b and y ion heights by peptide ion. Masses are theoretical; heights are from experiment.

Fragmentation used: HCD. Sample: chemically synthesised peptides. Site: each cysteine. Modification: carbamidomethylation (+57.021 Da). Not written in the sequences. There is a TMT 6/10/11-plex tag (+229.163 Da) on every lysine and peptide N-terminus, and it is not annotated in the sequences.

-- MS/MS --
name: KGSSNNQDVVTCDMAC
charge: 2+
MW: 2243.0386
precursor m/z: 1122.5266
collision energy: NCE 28
"Mass","Abundance","annotation"
"179.048","4","y1"
"250.086","4","y2"
"381.126","4","y3"
"496.153","2","y4"
"587.428","8","b1"
"645.346","26","b8^2+"
"656.184","5","y5"
"694.880","28","b9^2+"
"744.415","43","b10^2+"
"757.231","14","y6"
"794.938","18","b11^2+"
"856.300","8","y7"
"874.954","14","b12^2+"
"932.467","100","b13^2+"
"955.368","4","y8"
"997.987","58","b14^2+"
"1033.506","70","b15^2+"
"1046.599","3","b6"
"1174.658","4","b7"
"1289.685","13","b8"
"1388.753","13","b9"
"1487.822","19","b10"
"1588.870","3","b11"

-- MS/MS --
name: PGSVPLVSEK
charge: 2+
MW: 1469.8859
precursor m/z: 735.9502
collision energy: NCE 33
"Mass","Abundance","annotation"
"376.276","34","y1"
"384.244","8","b2"
"471.276","44","b3"
"505.318","10","y2"
"570.345","74","b4"
"592.350","26","y3"
"667.398","2","b5"
"691.419","13","y4"
"780.482","12","b6"
"804.503","4","y5"
"879.550","13","b7"
"901.556","100","y6"
"966.582","4","b8"
"1000.624","8","y7"
"1087.656","3","y8"
"1095.625","7","b9"
"1144.677","4","y9"

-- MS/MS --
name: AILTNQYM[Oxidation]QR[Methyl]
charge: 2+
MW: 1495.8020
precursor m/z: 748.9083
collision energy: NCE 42
"Mass","Abundance","annotation"
"189.135","47","y1"
"301.207","100","b1"
"317.193","13","y2"
"414.291","77","b2"
"527.375","57","b3"
"628.423","32","b4"
"742.466","30","b5"
"870.525","32","b6"
"1033.588","8","b7"

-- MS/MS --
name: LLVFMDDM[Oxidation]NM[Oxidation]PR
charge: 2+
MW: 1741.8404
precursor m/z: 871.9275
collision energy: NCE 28
"Mass","Abundance","annotation"
"175.119","7","y1"
"272.172","24","y2"
"343.254","94","b1"
"419.207","3","y3"
"456.338","92","b2"
"533.250","3","y4"
"555.407","100","b3"
"680.285","31","y5"
"702.475","26","b4"
"795.312","33","y6"
"833.516","18","b5"
"910.339","7","y7"
"948.543","47","b6"
"1041.380","7","y8"
"1063.570","33","b7"
"1188.448","14","y9"
"1287.517","8","y10"
"1400.601","6","y11"

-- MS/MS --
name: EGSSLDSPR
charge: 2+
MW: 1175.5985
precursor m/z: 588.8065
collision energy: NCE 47
"Mass","Abundance","annotation"
"175.119","71","y1"
"272.172","25","y2"
"359.204","100","y3"
"416.234","9","b2"
"474.231","5","y4"
"503.266","17","b3"
"590.298","40","b4"
"703.382","11","b5"
"818.400","56","y8"
"905.441","6","b7"

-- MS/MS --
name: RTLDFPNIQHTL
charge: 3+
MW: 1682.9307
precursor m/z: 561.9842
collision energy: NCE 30
"Mass","Abundance","annotation"
"132.102","1","y1"
"233.150","13","y2"
"244.163","1","b2^2+"
"358.219","57","b4^2+"
"370.208","11","y3"
"411.727","2","y7^2+"
"431.753","9","b5^2+"
"485.261","4","y8^2+"
"498.267","2","y4"
"537.301","36","b7^2+"
"593.843","28","b8^2+"
"657.872","100","b9^2+"
"715.430","6","b4"
"725.394","1","y6"
"726.401","12","b10^2+"
"822.447","3","y7"
"862.498","3","b5"
"969.515","6","y8"
"1073.594","4","b7"
"1186.678","3","b8"
"1314.737","4","b9"

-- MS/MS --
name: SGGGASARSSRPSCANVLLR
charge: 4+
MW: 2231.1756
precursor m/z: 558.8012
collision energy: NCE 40
"Mass","Abundance","annotation"
"175.119","51","y1"
"288.203","5","y2"
"317.202","4","b1"
"374.224","2","b2"
"401.287","7","y3"
"401.885","3","b11^3+"
"423.237","2","y7^2+"
"431.245","6","b3"
"437.241","3","b8^2+"
"453.910","2","y12^3+"
"463.246","2","b13^3+"
"488.267","25","b4"
"500.355","6","y4"
"515.279","5","y9^2+"
"524.273","5","b10^2+"
"540.269","4","b15^3+"
"559.304","100","b5"
"578.283","20","b16^3+"
"593.330","4","y10^2+"
"601.320","2","y17^3+"
"611.306","17","b17^3+"
"614.398","11","y5"
"636.846","5","y11^2+"
"639.334","6","y19^3+"
"646.336","9","b6"
"649.001","16","b18^3+"
"680.362","15","y12^2+"
"685.436","10","y6"
"686.695","6","b19^3+"
"694.366","3","b13^2+"
"717.373","4","b7"
"774.381","3","b14^2+"
"845.466","6","y7"
"932.498","5","y8"
"1029.551","11","y9"

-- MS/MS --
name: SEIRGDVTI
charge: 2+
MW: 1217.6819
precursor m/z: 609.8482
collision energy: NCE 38
"Mass","Abundance","annotation"
"132.102","5","y1"
"233.150","18","y2"
"317.202","5","b1"
"358.219","11","b4^2+"
"444.243","100","b6^2+"
"446.245","24","b2"
"447.245","5","y4"
"493.777","8","b7^2+"
"544.301","13","b8^2+"
"559.329","13","b3"
"660.367","3","y6"
"773.452","13","y7"
"887.478","3","b6"

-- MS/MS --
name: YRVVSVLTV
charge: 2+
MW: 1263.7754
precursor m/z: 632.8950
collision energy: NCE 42
"Mass","Abundance","annotation"
"118.086","17","y1"
"219.134","67","y2"
"332.218","1","y3"
"374.239","10","b4^2+"
"393.234","7","b1"
"417.755","100","b5^2+"
"467.290","68","b6^2+"
"523.832","43","b7^2+"
"549.335","12","b2"
"574.355","11","b8^2+"
"648.403","4","b3"
"747.471","6","b4"
"834.503","39","b5"
"872.556","1","y8"
"933.572","41","b6"
"1046.656","8","b7"
"1147.704","1","b8"

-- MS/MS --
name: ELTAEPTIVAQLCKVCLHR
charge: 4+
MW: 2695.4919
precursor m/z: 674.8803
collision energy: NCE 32
"Mass","Abundance","annotation"
"175.119","10","y1"
"359.213","3","b1"
"425.262","3","y3"
"472.297","5","b2"
"505.281","5","y10^3+"
"521.313","5","y6^2+"
"538.304","5","y11^3+"
"573.345","19","b3"
"575.999","3","y12^3+"
"585.293","6","y4"
"601.328","25","y7^2+"
"642.032","21","y14^3+"
"644.382","46","b4"
"657.870","27","y8^2+"
"684.361","3","y5"
"721.900","40","y9^2+"
"757.418","100","y10^2+"
"773.424","94","b5"
"806.953","84","y11^2+"
"863.495","32","y12^2+"
"914.018","17","y13^2+"
"962.545","30","y14^2+"
"971.525","16","b7"
"1084.609","6","b8"

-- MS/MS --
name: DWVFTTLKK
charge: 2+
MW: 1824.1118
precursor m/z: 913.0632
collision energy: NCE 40
"Mass","Abundance","annotation"
"345.197","100","b1"
"376.276","46","y1"
"531.276","69","b2"
"598.394","6","y6^2+"
"630.345","46","b3"
"725.429","3","b8^2+"
"733.534","25","y2"
"740.968","6","y8^2+"
"777.413","21","b4"
"846.618","13","y3"
"878.461","12","b5"
"947.665","15","y4"
"979.509","9","b6"
"1048.713","18","y5"
"1092.593","4","b7"
"1195.781","28","y6"
"1294.850","7","y7"
"1480.929","10","y8"